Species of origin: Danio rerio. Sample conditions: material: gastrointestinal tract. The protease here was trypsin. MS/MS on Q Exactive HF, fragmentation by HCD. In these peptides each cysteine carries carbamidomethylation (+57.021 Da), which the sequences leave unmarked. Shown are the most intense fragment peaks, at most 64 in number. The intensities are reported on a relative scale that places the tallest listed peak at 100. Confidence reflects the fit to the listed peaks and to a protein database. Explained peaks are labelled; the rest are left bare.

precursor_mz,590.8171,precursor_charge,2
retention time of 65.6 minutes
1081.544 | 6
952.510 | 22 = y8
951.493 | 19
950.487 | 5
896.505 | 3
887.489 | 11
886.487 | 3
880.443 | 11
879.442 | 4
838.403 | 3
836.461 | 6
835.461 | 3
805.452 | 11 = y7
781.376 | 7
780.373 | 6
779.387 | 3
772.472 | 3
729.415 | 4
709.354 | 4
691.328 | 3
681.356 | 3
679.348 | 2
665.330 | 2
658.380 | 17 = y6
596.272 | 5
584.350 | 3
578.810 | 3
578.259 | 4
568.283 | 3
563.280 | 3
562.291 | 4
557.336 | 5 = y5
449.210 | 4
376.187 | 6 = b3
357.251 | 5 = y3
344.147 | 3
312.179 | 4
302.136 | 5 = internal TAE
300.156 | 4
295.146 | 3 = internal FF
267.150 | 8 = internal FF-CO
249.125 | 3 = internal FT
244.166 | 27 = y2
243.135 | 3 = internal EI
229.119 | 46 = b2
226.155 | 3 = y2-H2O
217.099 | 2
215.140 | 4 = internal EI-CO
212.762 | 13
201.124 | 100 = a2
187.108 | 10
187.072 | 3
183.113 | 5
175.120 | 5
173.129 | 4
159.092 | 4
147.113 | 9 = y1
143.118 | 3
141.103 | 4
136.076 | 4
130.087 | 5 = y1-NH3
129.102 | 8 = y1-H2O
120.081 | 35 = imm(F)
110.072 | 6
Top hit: VEFFTAEIPK
Assignment confidence: high
Close rivals: n/a
Chemical formula: C57H85N11O16
Calculated mass: 1179.6176 Da
Precursor error: +1.8 ppm
Precursor neutral mass: 1179.620 Da
Order taken from the database: V1-E2, A6-E7